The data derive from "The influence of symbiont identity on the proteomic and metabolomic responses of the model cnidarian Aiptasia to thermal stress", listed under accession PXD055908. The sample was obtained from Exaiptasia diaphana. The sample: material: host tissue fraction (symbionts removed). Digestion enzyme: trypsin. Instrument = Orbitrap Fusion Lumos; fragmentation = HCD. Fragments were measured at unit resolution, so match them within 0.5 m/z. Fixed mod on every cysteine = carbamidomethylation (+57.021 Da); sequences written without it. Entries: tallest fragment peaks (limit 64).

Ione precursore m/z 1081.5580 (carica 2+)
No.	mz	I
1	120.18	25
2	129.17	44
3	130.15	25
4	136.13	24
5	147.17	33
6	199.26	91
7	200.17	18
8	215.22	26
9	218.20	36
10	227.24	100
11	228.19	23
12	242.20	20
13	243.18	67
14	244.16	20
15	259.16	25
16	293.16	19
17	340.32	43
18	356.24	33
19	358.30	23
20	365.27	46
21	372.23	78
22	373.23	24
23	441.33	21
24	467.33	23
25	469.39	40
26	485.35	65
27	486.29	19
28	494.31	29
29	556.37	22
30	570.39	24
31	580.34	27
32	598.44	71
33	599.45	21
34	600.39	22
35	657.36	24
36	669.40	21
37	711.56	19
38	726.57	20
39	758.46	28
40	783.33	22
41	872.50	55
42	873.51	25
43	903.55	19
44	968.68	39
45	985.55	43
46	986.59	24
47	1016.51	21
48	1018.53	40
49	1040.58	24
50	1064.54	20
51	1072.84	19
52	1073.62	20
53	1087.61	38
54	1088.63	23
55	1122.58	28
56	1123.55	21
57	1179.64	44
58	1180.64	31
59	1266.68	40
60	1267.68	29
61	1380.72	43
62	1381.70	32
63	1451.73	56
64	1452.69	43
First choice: LILEEIANSGHLNTYEFAK [99%]
PTMs: none
Formula: C98H152N24O31
Theoretical neutral mass: 2161.1055 Da
Precursor mass error: -1.9 ppm
Intensity explained: 64%
Measured neutral mass: 2161.101 Da
Order not shown by the fragments: none
Annotated peaks: b2 = 227.24; a2 = 199.26; b5 = 598.44; y13 = 1451.73; y7 = 872.50; y3 = 365.27; y10 = 1179.64; y1-18 = 129.17; y13 M+1 = 1452.69; y8 = 985.55; b3 = 340.32; y12 = 1380.72; y11 = 1266.68; b4 = 469.39; y17^2+ = 968.68; y2 = 218.20; y1 = 147.17; y12 M+1 = 1381.70; y10 M+1 = 1180.64; y11 M+1 = 1267.68; y4 = 494.31; y6 = 758.46; y9 = 1122.58; b5-18 = 580.34; y7 M+1 = 873.51; imm(F) = 120.18; imm(Y) = 136.13; a5 = 570.39; y5 = 657.36; b10 = 1040.58; y8 M+1 = 986.59; a4 = 441.33; y9 M+1 = 1123.55; b5 M+1 = 599.45; y13^2+ = 726.57; precursor-18^2+ = 1072.84; b6 = 711.56